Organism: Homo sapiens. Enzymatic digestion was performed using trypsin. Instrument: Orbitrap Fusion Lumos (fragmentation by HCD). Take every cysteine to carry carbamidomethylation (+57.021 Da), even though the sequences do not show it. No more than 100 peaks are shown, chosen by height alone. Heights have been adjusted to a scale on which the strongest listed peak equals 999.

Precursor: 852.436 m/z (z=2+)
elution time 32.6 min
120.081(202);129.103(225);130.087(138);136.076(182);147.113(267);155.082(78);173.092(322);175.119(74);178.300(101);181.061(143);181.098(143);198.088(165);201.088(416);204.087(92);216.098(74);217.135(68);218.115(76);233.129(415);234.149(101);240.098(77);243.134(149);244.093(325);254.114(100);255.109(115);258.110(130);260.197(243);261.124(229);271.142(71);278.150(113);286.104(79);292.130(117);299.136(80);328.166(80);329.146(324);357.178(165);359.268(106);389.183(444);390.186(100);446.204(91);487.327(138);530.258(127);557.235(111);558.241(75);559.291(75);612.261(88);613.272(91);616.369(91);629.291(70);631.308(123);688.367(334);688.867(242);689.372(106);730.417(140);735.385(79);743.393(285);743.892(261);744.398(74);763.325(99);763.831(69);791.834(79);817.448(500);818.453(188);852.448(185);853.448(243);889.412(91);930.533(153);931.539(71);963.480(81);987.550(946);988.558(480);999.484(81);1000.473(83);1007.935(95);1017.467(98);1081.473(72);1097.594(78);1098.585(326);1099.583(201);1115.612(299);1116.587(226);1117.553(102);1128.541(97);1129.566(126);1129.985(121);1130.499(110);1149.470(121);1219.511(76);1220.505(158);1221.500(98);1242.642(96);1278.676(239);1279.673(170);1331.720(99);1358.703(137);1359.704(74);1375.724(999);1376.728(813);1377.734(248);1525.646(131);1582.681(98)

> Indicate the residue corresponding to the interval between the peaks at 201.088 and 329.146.
The peaks are 128.058 apart, matching glutamine (Q) with residue mass 128.059.

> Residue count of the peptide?
15 residues long.

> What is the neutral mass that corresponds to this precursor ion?
1702.857 Da, which is the difference m/z − 1.00728 multiplied by 2.

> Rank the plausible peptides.
AEQPYQGLSNEQVLK (very high, 99%)

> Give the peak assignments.
147.11 -> y1, 260.20 -> y2, 359.27 -> y3, 487.33 -> y4, 616.37 -> y5, 730.42 -> y6, 817.45 -> y7, 930.53 -> y8, 987.55 -> y9, 1115.61 -> y10, 1278.68 -> y11, 1375.72 -> y12, 688.37 -> y12(2+), 201.09 -> b2, 329.15 -> b3, 129.10 -> y1-H2O, 130.09 -> y1-NH3, 1097.59 -> y10-H2O, 1098.59 -> y10-NH3, 1358.70 -> y12-NH3, 743.39 -> y13-H2O(2+), 173.09 -> a2, 216.10 -> NE-CO internal, 233.13 -> PY-CO internal, 240.10 -> EQ-H2O internal, 244.09 -> NE internal, 258.11 -> EQ internal, 261.12 -> PY internal, 292.13 -> YQ internal, 357.18 -> EQV internal, 389.18 -> QPY internal, 446.20 -> PYQG internal, 559.29 -> PYQGL internal, 136.08 -> Y immonium, 390.19 -> QPY internal isotope, 688.87 -> y12(2+) isotope, 689.37 -> y12(2+) 2nd isotope, 743.89 -> y13-H2O(2+) isotope, 744.40 -> y13-H2O(2+) 2nd isotope, 818.45 -> y7 isotope, 931.54 -> y8 isotope, 988.56 -> y9 isotope, 1099.58 -> y10-NH3 isotope, 1279.67 -> y11 isotope, 1359.70 -> y12-NH3 isotope, 1376.73 -> y12 isotope, 1377.73 -> y12 2nd isotope

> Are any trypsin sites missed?
No, none.

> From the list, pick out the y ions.
y1, y2, y3, y4, y5, y6, y7, y8, y9, y10, y11 and y12.